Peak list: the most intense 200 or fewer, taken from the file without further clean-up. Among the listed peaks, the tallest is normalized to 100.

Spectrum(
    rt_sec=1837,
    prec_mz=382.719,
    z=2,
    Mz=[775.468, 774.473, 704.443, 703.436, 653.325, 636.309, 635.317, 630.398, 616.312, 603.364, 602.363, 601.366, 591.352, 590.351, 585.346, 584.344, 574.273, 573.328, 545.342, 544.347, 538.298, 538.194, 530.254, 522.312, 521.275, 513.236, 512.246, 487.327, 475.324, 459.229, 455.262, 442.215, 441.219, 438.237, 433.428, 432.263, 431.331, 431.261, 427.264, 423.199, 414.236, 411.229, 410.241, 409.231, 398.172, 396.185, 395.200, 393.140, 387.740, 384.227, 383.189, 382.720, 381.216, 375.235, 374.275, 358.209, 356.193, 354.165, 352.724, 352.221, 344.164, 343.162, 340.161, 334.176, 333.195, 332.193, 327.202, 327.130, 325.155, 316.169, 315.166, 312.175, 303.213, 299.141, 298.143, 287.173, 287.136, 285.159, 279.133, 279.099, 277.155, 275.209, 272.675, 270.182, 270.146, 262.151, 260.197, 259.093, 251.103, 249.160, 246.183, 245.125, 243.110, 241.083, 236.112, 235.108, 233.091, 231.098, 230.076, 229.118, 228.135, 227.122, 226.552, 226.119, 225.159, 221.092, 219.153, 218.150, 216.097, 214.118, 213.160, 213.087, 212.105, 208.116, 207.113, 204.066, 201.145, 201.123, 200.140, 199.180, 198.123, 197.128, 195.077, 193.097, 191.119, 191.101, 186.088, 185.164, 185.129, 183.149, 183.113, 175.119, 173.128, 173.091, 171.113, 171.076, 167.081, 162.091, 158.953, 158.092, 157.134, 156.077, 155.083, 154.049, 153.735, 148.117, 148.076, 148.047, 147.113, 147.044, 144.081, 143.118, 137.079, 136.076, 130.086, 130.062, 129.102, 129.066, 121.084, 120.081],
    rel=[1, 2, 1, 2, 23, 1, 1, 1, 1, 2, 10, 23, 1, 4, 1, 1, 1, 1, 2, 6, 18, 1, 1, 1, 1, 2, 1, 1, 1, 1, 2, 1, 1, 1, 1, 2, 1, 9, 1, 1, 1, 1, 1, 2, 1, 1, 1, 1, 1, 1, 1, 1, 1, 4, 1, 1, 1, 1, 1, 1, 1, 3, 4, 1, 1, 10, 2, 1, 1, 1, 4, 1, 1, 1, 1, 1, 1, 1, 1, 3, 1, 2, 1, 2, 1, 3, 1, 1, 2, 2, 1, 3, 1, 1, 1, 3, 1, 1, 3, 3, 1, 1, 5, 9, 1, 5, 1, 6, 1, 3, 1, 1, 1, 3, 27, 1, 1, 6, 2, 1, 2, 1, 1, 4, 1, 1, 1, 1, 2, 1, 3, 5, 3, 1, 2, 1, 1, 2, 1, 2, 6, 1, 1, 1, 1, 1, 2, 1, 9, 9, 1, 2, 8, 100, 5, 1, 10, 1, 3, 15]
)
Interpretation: YGLVNAK, 99%
Calculated mass: 763.4228 Da
Cleavages seen: 6 of 6
Taxon: Fervidobacterium changbaicum
Peptide ends: one end was not made by the enzyme
Order not shown by the fragments: none
Interpreted peaks:
147.11  y1
218.15  y2
332.19  y3
431.26  y4
544.35  y5
272.68  y5²⁺
601.37  y6
221.09  b2
334.18  b3
129.10  y1-H2O
130.09  y1-NH3
200.14  y2-H2O
201.12  y2-NH3
315.17  y3-NH3
414.24  y4-NH3
584.34  y6-NH3
193.10  a2
382.72  prec²⁺
143.12  int(GL-CO)
158.09  int(NA-CO)
171.11  int(GL)
185.16  int(LV-CO)
186.09  int(NA)
213.16  int(LV)
214.12  int(VN)
270.18  int(GLV)
327.20  int(LVN)
384.23  int(GLVN)
136.08  Y immonium
137.08  Y immonium M+1
148.12  y1 M+1
201.15  y2-H2O M+1
219.15  y2 M+1
316.17  y3-NH3 M+1
333.20  y3 M+1
432.26  y4 M+1
585.35  y6-NH3 M+1

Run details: Organism(s): Fervidobacterium changbaicum. Experimental condition: strain: CBS-1; genome: CP026721. The digestion used trypsin. Spectra were acquired on Orbitrap Exploris 480.